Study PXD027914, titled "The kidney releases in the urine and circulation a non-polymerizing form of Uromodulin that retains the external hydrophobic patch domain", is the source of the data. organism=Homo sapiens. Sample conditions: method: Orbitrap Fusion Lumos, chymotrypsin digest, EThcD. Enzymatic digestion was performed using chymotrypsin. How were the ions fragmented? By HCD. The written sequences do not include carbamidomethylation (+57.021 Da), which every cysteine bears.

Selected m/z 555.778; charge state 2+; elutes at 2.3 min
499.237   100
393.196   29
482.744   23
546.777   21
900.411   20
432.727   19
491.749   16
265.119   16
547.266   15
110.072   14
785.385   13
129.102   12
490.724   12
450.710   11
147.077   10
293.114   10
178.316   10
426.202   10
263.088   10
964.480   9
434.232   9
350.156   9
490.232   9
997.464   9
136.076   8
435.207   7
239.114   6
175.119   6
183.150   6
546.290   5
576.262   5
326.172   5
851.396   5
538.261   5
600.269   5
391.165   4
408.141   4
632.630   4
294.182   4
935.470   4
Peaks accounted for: y1 at 147.077, y4 at 600.269, y6 at 785.385, y6 2+ at 393.196, y7 at 900.411, y7 2+ at 450.710, y8 at 997.464, y8 2+ at 499.237, b3 at 326.172, b8 at 964.480, b8 2+ at 482.744, y8-H2O 2+ at 490.232, y8-NH3 2+ at 490.724, a2 at 183.150, precursor-H2O 2+ at 546.777, precursor-NH3 2+ at 547.266, H immonium at 110.072
Sequences that fit:
1. LPDGKRCHQ (confidence 99%)
Mods: only the fixed ones | Protein: Pro-epidermal growth factor (EGF, P01133) | Protein positions: 389-397 | Species: Homo sapiens | Precursor neutral mass: 1109.541 Da | Peptide ends: one end was not made by the enzyme | Stretches of unproven order: G4-K5, R6-H8